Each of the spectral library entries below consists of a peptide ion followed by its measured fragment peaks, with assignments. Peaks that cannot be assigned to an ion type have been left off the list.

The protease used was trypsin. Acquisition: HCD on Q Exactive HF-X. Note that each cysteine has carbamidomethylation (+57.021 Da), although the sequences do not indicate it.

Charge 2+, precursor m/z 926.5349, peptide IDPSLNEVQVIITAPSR
• 175.121|74 [y1+]
• 201.126|87 [a2+]
• 229.121|85 [b2+]
• 298.180|19 [a3+]
• 359.209|95 [y3+]
• 395.196|32 [b4-H2O+]
• 412.224|25 [internal PSLN]
• 430.245|60 [y4+]
• 526.296|21 [b5+]
• 531.296|89 [y5+]
• 541.267|40 [internal PSLNE]
• 640.341|37 [b6+]
• 644.382|88 [y6+]
• 757.469|76 [y7+]
• 769.379|19 [b7+]
• 803.957|18 [y15-NH3++]
• 812.468|86 [y15++]
• 856.540|48 [y8+]
• 868.459|24 [b8+]
• 984.598|100 [y9+]
• 1083.670|70 [y10+]
• 1212.707|30 [y11+]
• 1326.757|72 [y12+]
Assignment confidence: strong

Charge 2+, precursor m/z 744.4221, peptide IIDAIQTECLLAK
• 101.073|2 [imm(Q)]
• 129.104|8 [y1-H2O+]
• 130.089|5 [y1-NH3+]
• 147.115|11 [y1+]
• 157.136|4 [internal AI-CO]
• 185.132|4 [internal AI]
• 187.073|4 [internal DA]
• 199.183|100 [a2+]
• 200.142|3 [y2-H2O+]
• 201.126|5 [y2-NH3+]
• 218.153|14 [y2+]
• 227.179|43 [b2+]
• 229.121|7 [internal ID]
• 242.154|4 [internal IQ]
• 300.159|31 [internal IDA]
• 331.238|10 [y3+]
• 342.207|48 [b3+]
• 385.251|15 [a4+]
• 387.213|2 [internal CLL]
• 413.246|55 [b4+]
• 428.220|3 [internal DAIQ]
• 444.323|4 [y4+]
• 472.755|3 [y8-H2O++]
• 498.337|5 [a5+]
• 526.335|6 [b5+]
• 604.361|11 [y5+]
• 733.403|11 [y6+]
• 834.450|31 [y7+]
• 944.502|10 [y8-H2O+]
• 945.488|19 [y8-NH3+]
• 962.511|45 [y8+]
• 1044.517|3 [b9+]
• 1075.597|22 [y9+]
• 1146.636|11 [y10+]
• 1243.650|2 [y11-H2O+]
• 1244.636|3 [y11-NH3+]
• 1261.663|46 [y11+]
• 1374.744|3 [y12+]
Assignment confidence: very strong

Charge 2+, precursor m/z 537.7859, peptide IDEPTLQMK
• 101.073|6 [imm(Q)]
• 102.057|12 [imm(E)]
• 104.055|5 [imm(M)]
• 129.104|53 [y1-H2O+]
• 130.088|22 [y1-NH3+]
• 147.115|48 [y1+]
• 201.126|60 [a2+]
• 229.122|100 [b2+]
• 278.157|21 [y2+]
• 330.171|4 [a3+]
• 340.157|4 [b3-H2O+]
• 343.204|5 [internal TLQ]
• 358.166|11 [b3+]
• 359.207|19 [y6++]
• 388.207|11 [y3-H2O+]
• 389.192|15 [y3-NH3+]
• 406.219|21 [y3+]
• 440.258|22 [internal PTLQ]
• 481.248|6 [y8++]
• 519.305|23 [y4+]
• 571.299|8 [internal PTLQM]
• 620.352|19 [y5+]
• 699.395|6 [y6-H2O+]
• 717.407|96 [y6+]
• 828.440|20 [y7-H2O+]
• 846.451|23 [y7+]
• 943.471|6 [y8-H2O+]
• 961.480|47 [y8+]
Assignment confidence: very strong